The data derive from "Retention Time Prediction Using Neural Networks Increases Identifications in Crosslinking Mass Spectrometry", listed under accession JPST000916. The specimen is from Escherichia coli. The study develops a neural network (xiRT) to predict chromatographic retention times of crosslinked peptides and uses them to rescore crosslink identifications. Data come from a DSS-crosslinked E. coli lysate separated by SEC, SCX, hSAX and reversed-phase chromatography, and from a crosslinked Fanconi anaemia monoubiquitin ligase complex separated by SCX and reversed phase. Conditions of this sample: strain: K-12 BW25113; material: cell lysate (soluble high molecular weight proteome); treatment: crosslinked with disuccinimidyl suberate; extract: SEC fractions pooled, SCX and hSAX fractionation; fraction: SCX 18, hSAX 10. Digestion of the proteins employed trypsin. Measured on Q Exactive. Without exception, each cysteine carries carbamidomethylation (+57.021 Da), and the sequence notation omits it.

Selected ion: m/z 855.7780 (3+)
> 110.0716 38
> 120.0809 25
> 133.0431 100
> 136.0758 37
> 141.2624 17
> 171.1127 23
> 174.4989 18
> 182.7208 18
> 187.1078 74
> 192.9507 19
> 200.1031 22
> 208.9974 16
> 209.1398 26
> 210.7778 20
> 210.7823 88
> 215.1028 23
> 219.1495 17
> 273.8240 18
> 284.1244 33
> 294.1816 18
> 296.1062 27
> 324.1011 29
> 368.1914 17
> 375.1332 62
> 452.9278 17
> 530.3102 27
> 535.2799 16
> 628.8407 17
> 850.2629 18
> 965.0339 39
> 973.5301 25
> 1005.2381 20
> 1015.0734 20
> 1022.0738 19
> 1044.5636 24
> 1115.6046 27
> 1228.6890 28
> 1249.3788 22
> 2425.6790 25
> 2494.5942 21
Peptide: DVCYVTTIGLSQIAAAQMLHVFK
Confidence in the match: highly likely
PTMs: only the fixed ones; Theoretical neutral mass: 2564.3131 Da; Explained intensity: 48%; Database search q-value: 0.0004; Protein's organism: Escherichia coli; Order not shown by the fragments: D1-V2, Y4-V5, T6-Q12, A16-L19, H20-V21, F22-K23
Assigned peaks: 133.04 [imm(C(cam))], 187.11 [a2], 375.13 [b3], 965.03 [y18(2+)], 110.07 [imm(H)], 136.08 [imm(Y)], 1228.69 [y11], 530.31 [y4], 1115.60 [y10], 120.08 [imm(F)], 973.53 [y8], 1044.56 [y9], 215.10 [b2], 294.18 [y2]